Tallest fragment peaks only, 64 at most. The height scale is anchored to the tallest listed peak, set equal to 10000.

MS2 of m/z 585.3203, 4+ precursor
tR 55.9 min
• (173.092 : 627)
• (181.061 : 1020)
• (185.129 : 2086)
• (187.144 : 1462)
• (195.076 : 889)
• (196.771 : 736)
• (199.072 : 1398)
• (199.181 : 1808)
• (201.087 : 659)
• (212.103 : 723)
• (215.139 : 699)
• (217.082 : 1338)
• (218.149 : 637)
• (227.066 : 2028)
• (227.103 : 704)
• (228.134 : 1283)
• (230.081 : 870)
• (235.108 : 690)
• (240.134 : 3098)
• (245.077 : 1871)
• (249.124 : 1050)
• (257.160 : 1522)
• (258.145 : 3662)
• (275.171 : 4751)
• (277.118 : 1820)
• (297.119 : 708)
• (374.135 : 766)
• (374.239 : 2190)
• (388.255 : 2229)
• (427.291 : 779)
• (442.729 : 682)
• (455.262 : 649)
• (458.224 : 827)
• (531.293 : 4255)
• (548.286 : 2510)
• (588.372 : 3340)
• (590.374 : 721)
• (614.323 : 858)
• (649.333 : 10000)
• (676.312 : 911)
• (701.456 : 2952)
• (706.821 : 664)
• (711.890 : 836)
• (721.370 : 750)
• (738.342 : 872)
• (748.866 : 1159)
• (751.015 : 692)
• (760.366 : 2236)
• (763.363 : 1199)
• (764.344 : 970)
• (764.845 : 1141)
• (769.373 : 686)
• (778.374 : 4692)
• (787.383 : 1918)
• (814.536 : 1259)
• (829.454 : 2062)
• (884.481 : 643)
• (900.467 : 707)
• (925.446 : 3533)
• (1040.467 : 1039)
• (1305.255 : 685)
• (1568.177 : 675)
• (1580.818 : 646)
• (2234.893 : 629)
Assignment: IAEKESEIEDKDHLITLVQK
Confidence: 90%
Next best: none
Theoretical neutral mass: 2337.2428 Da
Bond coverage: 9 of 19
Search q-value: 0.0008
Neutral mass: 2337.252 Da
Stretches of unproven order: I1-A2, E3-E5, S6-E7, E9-H13, T16-L17, Q19-K20
Matched peaks: b2 at 185.129; y2-H2O at 257.160; y2-NH3 at 258.145; y2 at 275.171; y3 at 374.239; int(ITLV) at 427.291; int(AEKE) at 458.224; y5 at 588.372; y6 at 701.456; b7-H2O at 769.373; b7 at 787.383; y7 at 814.536; y15++ at 884.481; b8 at 900.467

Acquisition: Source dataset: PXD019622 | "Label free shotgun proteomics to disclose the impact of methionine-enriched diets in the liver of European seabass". Material from Dicentrarchus labrax was analysed. Sample details: material: liver; time: 85 days of feeding. Proteolytic enzyme: trypsin. Spectra were acquired on Q Exactive.